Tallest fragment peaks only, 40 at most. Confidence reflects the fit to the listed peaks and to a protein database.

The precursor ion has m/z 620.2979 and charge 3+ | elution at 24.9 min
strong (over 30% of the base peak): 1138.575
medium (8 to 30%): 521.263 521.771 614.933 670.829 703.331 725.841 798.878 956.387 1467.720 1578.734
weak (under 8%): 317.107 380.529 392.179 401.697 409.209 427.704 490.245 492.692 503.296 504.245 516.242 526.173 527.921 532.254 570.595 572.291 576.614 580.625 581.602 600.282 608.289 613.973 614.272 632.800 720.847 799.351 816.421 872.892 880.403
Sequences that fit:
1. VYEQSNPPQLYHNNR (almost certain, 99%)
PTMs: none; Molecular formula: C81H119N25O26; Calculated mass: 1857.8758 Da; Mass error: -2.1 ppm; Share of listed intensity explained: 54%; Cleavages seen: 7 of 14; Protein match: Hydrophobic/amphiphilic exporter-1, HAE1 family/multidrug efflux pump (SAMN05444388_11042, A0A1M5SLD0); Protein positions: 788-802; Measured neutral mass: 1857.872 Da
Peak assignments: 392.179 b3, 521.263 y8^2, 703.331 y5, 725.841 y12-NH3^2, 798.878 y13^2, 816.421 y6, 880.403 y14^2, 1138.575 y9, 1467.720 y12, 1578.734 y13-H2O

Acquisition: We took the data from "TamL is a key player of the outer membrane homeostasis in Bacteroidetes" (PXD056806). The sample under study is from Flavobacterium johnsoniae. Recorded for this sample: medium: CYE medium. The digestion used trypsin. MS/MS acquired on timsTOF Pro.